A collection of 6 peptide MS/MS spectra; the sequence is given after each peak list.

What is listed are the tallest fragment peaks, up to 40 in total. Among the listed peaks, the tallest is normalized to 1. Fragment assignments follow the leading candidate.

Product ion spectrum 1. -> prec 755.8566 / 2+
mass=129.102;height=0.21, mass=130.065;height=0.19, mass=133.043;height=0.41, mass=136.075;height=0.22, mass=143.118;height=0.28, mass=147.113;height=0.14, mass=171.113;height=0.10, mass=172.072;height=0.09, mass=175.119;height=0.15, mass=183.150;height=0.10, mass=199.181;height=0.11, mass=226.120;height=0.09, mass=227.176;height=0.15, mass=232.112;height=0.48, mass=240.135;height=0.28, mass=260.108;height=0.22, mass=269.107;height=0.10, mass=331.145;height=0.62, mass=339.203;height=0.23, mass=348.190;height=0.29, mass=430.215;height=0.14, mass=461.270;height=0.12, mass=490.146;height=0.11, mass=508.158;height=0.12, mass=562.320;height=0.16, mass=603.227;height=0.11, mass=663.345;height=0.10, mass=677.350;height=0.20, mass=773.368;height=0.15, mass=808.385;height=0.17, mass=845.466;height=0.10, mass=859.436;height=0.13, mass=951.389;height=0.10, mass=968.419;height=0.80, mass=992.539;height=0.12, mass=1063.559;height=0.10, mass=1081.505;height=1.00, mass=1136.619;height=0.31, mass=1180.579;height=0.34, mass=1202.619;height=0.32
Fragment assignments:
147.113 y1 +K
348.190 y3 +SN
461.270 y4 +I
562.320 y5 +T
677.350 y6 +D
808.385 y7 +M
968.419 y8 +C[Carbamidomethyl]
1081.505 y9 +I
1180.579 y10 +V
171.113 b2 +GI
331.145 b3 +C[Carbamidomethyl]
430.215 b4 +V
129.102 y1-18
951.389 y8-17
143.118 a2
232.112 int(C[Carbamidomethyl]V-28)
260.108 int(C[Carbamidomethyl]V)
508.158 int(C[Carbamidomethyl]MDT)
133.043 imm(C(cam))
Best candidate: GIC[Carbamidomethyl]VIC[Carbamidomethyl]MDTISNK [99%]

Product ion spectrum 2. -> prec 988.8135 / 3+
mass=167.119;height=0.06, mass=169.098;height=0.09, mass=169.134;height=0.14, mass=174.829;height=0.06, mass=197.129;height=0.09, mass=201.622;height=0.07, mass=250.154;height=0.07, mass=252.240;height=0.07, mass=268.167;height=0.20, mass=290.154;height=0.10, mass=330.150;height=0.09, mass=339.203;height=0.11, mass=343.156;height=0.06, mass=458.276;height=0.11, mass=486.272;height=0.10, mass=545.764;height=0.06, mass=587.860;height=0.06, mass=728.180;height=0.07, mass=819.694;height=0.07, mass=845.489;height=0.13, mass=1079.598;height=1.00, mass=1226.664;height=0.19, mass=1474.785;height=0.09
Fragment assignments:
845.489 y9
1079.598 y11 +PH
1226.664 y12 +F
1474.785 y14 +TF
169.098 b2 +AP
268.167 b3 +V
339.203 b4 +A
486.272 b5 +F
250.154 b3-18
458.276 a5
169.134 int(PV-28)
197.129 int(PV)
330.150 int(PMT)
Best candidate: APVAFAPMTNGLC[Carbamidomethyl]C[Carbamidomethyl]TFFPHGGIIATGTR [90%]

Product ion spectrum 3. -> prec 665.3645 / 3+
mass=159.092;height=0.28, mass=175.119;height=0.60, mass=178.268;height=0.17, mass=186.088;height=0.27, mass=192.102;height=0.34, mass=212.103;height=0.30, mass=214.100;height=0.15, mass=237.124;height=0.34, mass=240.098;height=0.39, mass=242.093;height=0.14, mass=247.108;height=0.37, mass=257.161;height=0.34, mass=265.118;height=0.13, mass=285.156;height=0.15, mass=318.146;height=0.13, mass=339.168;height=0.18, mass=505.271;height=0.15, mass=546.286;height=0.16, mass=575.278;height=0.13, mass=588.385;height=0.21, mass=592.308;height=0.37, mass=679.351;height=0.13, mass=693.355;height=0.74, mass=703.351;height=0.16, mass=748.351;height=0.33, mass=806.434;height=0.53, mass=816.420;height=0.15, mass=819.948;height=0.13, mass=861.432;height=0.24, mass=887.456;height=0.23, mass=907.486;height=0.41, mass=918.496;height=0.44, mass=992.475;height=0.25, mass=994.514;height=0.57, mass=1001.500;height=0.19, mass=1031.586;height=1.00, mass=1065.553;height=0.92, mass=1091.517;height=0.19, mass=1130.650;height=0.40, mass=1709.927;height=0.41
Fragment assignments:
175.119 y1 +R
588.385 y5
918.496 y8 +TND
1031.586 y9 +L
1130.650 y10 +V
819.948 y15^2
1709.927 y16 +A
186.088 b3 +AGG
285.156 b4 +V
257.161 a4
Best candidate: AGGVASGLNHVLTNDLTAKR [90%]

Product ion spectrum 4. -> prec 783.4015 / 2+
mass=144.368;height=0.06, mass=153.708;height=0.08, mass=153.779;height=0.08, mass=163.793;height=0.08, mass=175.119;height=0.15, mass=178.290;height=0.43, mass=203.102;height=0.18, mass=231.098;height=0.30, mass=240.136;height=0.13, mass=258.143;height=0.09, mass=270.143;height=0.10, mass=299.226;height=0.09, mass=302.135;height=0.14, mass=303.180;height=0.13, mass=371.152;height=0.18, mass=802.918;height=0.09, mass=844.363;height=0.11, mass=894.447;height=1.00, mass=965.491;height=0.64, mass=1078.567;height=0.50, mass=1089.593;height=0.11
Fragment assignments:
175.119 y1 +R
894.447 y7
965.491 y8 +A
1078.567 y9 +L
231.098 b2 +TE
302.135 b3 +A
371.152 b4-18
203.102 a2
Best candidate: TEASVLAPSFYQPR [90%]

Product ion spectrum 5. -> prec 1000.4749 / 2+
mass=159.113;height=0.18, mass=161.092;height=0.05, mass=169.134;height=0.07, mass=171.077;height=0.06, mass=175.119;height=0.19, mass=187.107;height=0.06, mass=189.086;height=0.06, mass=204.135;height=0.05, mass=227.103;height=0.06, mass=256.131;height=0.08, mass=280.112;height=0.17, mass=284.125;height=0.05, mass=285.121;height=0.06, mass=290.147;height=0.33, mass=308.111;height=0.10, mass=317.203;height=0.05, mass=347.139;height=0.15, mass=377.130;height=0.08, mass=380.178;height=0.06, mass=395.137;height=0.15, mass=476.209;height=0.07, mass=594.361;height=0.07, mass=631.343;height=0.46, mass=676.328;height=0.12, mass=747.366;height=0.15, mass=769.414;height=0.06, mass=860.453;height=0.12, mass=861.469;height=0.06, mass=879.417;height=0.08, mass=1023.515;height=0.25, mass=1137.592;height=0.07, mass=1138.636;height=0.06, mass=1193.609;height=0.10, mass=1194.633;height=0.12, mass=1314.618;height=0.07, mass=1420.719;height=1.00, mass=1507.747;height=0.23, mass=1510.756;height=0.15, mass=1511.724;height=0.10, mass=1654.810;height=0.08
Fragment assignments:
175.119 y1 +R
290.147 y2 +D
476.209 y4 +AD
676.328 y6 +TV
747.366 y7 +A
860.453 y8 +L
1023.515 y9 +Y
1193.609 y11 +GL
187.107 b2 +SV
347.139 b3 +C[Carbamidomethyl]
159.113 a2
284.125 int(PEG)
377.130 int(C[Carbamidomethyl]FS-18)
395.137 int(C[Carbamidomethyl]FS)
Best candidate: SVC[Carbamidomethyl]FSPEGLYLATVADDR [99%]

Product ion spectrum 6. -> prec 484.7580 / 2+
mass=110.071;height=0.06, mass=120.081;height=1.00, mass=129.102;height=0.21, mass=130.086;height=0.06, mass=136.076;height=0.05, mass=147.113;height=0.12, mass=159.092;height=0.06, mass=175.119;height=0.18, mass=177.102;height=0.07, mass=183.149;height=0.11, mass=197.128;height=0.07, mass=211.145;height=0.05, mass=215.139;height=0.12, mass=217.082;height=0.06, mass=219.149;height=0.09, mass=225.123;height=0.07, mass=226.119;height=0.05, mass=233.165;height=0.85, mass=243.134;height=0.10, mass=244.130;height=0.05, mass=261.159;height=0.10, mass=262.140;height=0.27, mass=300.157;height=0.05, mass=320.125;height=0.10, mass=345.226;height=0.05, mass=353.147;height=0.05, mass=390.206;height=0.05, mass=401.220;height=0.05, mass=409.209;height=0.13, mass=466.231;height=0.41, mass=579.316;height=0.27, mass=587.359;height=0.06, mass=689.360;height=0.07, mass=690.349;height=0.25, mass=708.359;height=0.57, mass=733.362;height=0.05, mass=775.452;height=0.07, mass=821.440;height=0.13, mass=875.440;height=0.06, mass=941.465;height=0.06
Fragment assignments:
147.113 y1 +K
262.140 y2 +D
409.209 y3 +F
466.231 y4 +G
579.316 y5 +I
708.359 y6 +E
821.440 y7 +I
261.159 b2 +FI
390.206 b3 +E
129.102 y1-18
130.086 y1-17
244.130 y2-18
690.349 y6-18
233.165 a2
215.139 int(IE-28)
225.123 int(IE-18)
243.134 int(IE)
300.157 int(EIG)
320.125 int(GFD)
120.081 imm(F)
Best candidate: FIEIGFDK [99%]

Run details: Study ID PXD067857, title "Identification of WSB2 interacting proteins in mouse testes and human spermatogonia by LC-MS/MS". Species listed for the study: Homo sapiens and Mus musculus. The digestion used trypsin. The data come from Orbitrap Fusion Lumos. Note that fragments of known charge are reported as if singly charged.